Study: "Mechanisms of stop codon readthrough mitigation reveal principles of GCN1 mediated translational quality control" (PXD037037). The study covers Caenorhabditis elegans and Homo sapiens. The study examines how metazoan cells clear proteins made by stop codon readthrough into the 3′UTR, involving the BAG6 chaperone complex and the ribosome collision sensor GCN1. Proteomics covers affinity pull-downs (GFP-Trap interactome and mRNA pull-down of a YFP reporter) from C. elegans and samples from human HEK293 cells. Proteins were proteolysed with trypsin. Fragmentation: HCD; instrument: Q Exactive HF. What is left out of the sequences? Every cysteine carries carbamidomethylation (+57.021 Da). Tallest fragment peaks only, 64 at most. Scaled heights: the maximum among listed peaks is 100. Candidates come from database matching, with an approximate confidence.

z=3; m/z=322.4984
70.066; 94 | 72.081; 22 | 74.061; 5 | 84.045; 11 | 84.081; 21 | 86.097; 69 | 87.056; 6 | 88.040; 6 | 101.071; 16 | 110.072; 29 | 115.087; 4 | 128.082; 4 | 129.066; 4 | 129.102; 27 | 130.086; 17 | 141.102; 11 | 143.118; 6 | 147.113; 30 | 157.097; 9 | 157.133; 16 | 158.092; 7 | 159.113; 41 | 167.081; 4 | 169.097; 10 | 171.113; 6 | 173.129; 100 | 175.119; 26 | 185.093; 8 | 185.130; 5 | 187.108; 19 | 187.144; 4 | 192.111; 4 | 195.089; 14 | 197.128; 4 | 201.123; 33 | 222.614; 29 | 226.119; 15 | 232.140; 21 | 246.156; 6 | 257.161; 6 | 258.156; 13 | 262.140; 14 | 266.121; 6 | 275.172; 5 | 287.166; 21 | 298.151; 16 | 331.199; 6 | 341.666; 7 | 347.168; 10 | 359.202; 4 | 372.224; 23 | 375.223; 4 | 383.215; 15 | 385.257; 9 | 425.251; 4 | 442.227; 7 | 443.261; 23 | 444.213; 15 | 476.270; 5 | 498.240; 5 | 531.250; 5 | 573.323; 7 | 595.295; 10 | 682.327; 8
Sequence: PSVSPDHAR
Match confidence: confident
PTMs: none | Chemical formula: C40H64N14O14 | Share of listed intensity explained: 27% | Backbone bonds with an ion: 7 of 8 | Precursor neutral mass: 964.473 Da | Order not shown by the fragments: P1-S2
Peak assignments:
ion	m/z
imm. P	70.066
imm. V	72.081
imm. D	88.040
imm. H	110.072
a2	157.097
y1-NH3	158.092
b2-H2O	167.081
y1	175.119
b2	185.093
y3++	192.111
y2	246.156
y5++	298.151
y6++	341.666
y3	383.215
y4	498.240
y5	595.295
y6	682.327